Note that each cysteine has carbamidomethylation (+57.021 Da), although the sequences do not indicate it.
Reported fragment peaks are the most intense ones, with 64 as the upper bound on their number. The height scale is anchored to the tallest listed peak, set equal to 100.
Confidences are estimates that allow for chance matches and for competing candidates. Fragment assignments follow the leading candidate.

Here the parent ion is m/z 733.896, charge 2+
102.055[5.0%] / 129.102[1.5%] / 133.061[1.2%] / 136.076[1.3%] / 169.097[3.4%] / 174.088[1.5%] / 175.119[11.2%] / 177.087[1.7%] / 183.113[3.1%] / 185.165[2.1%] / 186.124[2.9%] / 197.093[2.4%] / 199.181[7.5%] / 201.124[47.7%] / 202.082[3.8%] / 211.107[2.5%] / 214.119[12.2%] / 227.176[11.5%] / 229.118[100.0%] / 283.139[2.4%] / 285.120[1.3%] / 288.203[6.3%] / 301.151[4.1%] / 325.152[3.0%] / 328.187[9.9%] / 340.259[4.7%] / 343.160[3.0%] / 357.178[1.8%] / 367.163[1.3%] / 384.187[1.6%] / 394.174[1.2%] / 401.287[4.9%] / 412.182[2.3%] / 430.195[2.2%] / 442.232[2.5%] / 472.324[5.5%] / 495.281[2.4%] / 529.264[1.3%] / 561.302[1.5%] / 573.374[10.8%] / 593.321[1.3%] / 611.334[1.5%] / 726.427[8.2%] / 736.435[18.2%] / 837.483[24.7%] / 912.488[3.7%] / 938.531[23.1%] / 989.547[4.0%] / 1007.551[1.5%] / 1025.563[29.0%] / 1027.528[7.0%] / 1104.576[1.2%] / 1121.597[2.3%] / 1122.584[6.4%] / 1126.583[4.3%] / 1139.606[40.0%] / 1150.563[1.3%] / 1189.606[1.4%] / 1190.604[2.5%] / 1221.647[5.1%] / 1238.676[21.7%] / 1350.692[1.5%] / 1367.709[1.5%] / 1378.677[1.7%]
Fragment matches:
175.119 y1
288.203 y2
401.287 y3
472.324 y4
573.374 y5
736.435 y6
837.483 y7
938.531 y8
1025.563 y9
1139.606 y10
1238.676 y11
1367.709 y12
229.118 b2
328.187 b3
442.232 b4
529.264 b5
1007.551 y9-H2O
1121.597 y10-H2O
1122.584 y10-NH3
561.302 y10-H2O^2
1221.647 y11-NH3
611.334 y11-NH3^2
1350.692 y12-NH3
211.107 b2-H2O
201.124 a2
174.088 int NS-CO
186.124 int VN-CO
202.082 int NS
214.119 int VN
283.139 int VNS-H2O
301.151 int VNS
325.152 int EVN-H2O
343.160 int EVN
430.195 int EVNS
102.055 immonium E
136.076 immonium Y
Interpretation: VEVNSTTYTALLR [0.99]
Modified residues: none
Molecular formula: C64H107N17O22
Monoisotopic mass: 1465.7777 Da
Cleavages seen: 12 of 12
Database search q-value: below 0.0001
Organism: Paracoccus denitrificans
Likely also present: IILVDGEPVGAINR/2 at m/z 733.42, with b2 227.176, b3 340.259, y7 726.427, y9 912.488, y11 1126.583

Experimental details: Source organism: Paracoccus denitrificans PD1222. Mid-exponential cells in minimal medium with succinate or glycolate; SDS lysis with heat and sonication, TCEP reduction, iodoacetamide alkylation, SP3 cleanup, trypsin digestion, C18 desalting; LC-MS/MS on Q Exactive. Sample conditions: strain: PD1222; material: cells; time: mid-exponential phase; extract: SDS lysate, tryptic peptides (SP3). Proteins were cut into peptides with trypsin. The instrument used was Q Exactive.